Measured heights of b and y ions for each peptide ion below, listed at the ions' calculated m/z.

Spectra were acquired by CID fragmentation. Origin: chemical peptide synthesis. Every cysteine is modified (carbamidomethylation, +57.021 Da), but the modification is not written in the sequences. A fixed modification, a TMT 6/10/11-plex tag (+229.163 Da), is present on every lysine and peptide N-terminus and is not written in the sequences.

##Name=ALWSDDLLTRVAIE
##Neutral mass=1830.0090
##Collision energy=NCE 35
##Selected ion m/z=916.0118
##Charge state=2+
质荷比  相对强度  归属
301.207  15  b1
414.291  22  b2
457.787  1  y8++
515.301  2  y9++
587.351  7  y5
600.371  18  b3
616.330  1  y11++
687.403  11  b4
688.399  15  y6
700.890  39  b10++
709.370  2  y12++
750.425  27  b11++
785.943  87  b12++
801.483  21  y7
802.430  83  b5
842.485  100  b13++
917.457  5  b6
1029.594  64  y9
1030.541  41  b7
1143.625  18  b8
1144.621  17  y10
1231.653  28  y11
1244.672  5  b9
1400.774  2  b10
1417.732  27  y12
1499.842  2  b11
1530.816  13  y13
1570.879  4  b12

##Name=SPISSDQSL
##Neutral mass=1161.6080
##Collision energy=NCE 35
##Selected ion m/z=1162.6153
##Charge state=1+
质荷比  相对强度  归属
527.339  14  b3
614.371  10  b4
636.284  2  y6
701.403  7  b5
816.430  100  b6
846.420  27  y8
944.489  31  b7
1031.521  27  b8

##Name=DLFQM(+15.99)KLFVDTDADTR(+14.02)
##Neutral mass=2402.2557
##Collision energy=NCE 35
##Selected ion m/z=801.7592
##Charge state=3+
质荷比  相对强度  归属
290.182  24  y2
345.197  2  b1
458.281  1  b2
476.246  4  y4
605.350  2  b3
619.354  1  b6++
675.896  5  b7++
692.321  8  y6
733.408  2  b4
749.431  9  b8++
762.417  1  y11++
807.348  1  y7
856.478  18  b10++
906.416  3  y8
964.516  16  b12++
1000.034  2  b13++
1030.040  4  y15++
1053.485  3  y9
1057.548  100  b14++
1108.072  1  b15++
1166.569  1  y10

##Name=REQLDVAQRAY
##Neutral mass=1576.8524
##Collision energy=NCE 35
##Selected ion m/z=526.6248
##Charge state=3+
质荷比  相对强度  归属
182.081  3  y1
193.639  1  b1++
253.118  1  y2
258.161  3  b2++
322.190  4  b3++
378.732  3  b4++
409.219  2  y3
436.245  100  b5++
485.780  12  b6++
515.314  3  b2
537.278  6  y4
585.327  9  b8++
608.315  17  y5
643.372  1  b3
698.897  1  b10++
707.383  35  y6
822.410  7  y7
871.484  1  b5
935.495  2  y8

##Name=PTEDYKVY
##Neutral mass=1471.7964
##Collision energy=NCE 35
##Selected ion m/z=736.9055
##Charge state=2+
质荷比  相对强度  归属
428.271  4  b2
557.313  15  b3
596.834  74  b6++
638.407  9  y3
646.369  100  b7++
672.340  86  b4
801.471  81  y4
835.404  5  b5
916.498  17  y5
1045.540  7  y6
1146.588  6  y7

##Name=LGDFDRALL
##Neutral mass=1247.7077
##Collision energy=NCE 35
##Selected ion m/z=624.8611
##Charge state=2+
质荷比  相对强度  归属
245.186  3  y2
316.223  1  y3
343.254  11  b1
400.276  4  b2
453.738  7  y8++
467.253  38  b6++
472.324  51  y4
502.772  35  b7++
515.303  100  b3
559.314  52  b8++
587.351  4  y5
662.371  9  b4
734.420  88  y6
777.398  54  b5
849.446  3  y7
906.468  22  y8
1004.536  1  b7

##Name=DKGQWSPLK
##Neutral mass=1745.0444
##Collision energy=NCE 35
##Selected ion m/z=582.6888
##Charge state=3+
质荷比  相对强度  归属
293.710  12  y3++
345.197  34  b1
351.731  9  b2++
376.276  68  y1
380.242  9  b3++
430.266  32  y5++
444.271  99  b4++
489.360  20  y2
494.295  2  y6++
522.806  2  y7++
537.311  100  b5++
586.413  27  y3
629.353  6  b7++
673.445  68  y4
685.895  22  b8++
701.435  49  y8++
702.455  39  b2
759.477  24  b3
859.524  24  y5
887.535  8  b4
987.582  2  y6
1044.604  3  y7
1073.614  4  b5
1160.646  6  b6
1370.783  1  b8

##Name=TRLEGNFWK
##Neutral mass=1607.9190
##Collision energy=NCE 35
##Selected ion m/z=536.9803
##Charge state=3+
质荷比  相对强度  归属
188.642  2  y1++
244.163  13  b2++
300.705  4  b3++
331.218  4  b1
355.215  2  y3++
365.226  49  b4++
376.276  100  y1
393.737  5  b5++
450.759  25  b6++
487.319  2  b2
524.293  24  b7++
561.811  4  y7++
562.355  87  y2
600.403  2  b3
617.333  22  b8++
639.861  5  y8++
709.423  31  y3
729.446  20  b4
786.467  2  b5
823.466  4  y4
880.488  25  y5
900.510  9  b6
1009.530  2  y6
1047.578  9  b7
1122.615  2  y7
1233.658  4  b8

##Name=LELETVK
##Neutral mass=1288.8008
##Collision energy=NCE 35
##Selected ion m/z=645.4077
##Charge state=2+
质荷比  相对强度  归属
343.254  40  b1
376.276  74  y1
472.297  100  b2
474.284  5  y6++
475.344  31  y2
576.392  81  y3
585.381  41  b3
705.434  52  y4
714.424  68  b4
815.471  35  b5
818.518  89  y5
914.540  31  b6
947.561  61  y6

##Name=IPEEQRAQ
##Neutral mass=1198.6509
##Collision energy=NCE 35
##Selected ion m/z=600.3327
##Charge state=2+
质荷比  相对强度  归属
316.162  3  y5++
343.254  44  b1
429.209  1  y7++
491.780  19  b6++
502.273  29  y4
527.298  6  b7++
569.350  12  b3
631.316  10  y5
698.392  26  b4
760.358  1  y6
826.451  3  b5
857.411  100  y7

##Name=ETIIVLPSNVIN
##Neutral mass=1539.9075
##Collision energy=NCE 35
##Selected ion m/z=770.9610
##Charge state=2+
质荷比  相对强度  归属
345.213  5  y3
459.256  2  y4
460.260  1  b2
573.345  6  b3
643.341  65  y6
686.429  8  b4
756.425  22  y7
785.497  35  b5
855.493  4  y8
898.581  100  b6
968.578  4  y9
1082.666  1  b8
1196.709  1  b9
1295.777  3  b10